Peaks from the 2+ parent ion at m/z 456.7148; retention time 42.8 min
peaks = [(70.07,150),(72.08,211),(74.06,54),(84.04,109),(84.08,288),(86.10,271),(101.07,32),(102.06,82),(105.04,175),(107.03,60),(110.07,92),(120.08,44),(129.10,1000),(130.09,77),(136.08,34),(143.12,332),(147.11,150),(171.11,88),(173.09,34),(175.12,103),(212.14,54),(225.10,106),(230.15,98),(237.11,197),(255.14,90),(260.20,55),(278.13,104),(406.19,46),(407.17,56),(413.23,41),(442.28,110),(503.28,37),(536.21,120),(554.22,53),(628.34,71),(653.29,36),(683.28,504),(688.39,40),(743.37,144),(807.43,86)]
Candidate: TKFEECR
Posterior probability: 99%
Mass error: -2.2 ppm; Matched intensity: 31%; Bond coverage: 6 of 6; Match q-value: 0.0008; Stretches of unproven order: none
Peak identities:
  175.12 y1
  278.13 y2
  407.17 y3
  536.21 y4
  683.28 y5
  406.19 y6(2+)
  230.15 b2
  212.14 b2-H2O
  74.06 a1
  84.04 immonium E-H2O
  84.08 immonium K-NH3
  102.06 immonium E
  120.08 immonium F

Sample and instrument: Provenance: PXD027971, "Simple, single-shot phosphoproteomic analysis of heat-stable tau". Organisms in this study: Macaca mulatta and Rattus norvegicus. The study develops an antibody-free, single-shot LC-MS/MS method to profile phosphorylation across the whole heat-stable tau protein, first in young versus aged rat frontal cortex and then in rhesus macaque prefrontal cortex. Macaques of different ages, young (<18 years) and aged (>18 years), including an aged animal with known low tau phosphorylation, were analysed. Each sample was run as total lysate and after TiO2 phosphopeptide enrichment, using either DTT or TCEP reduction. Conditions of this sample: material: dorsolateral prefrontal cortex; time: 25.3 years of age; age group: aged; extract: heat-stable fraction, total lysate (unenriched). Digestion of the proteins employed trypsin. Instrument used: Q Exactive.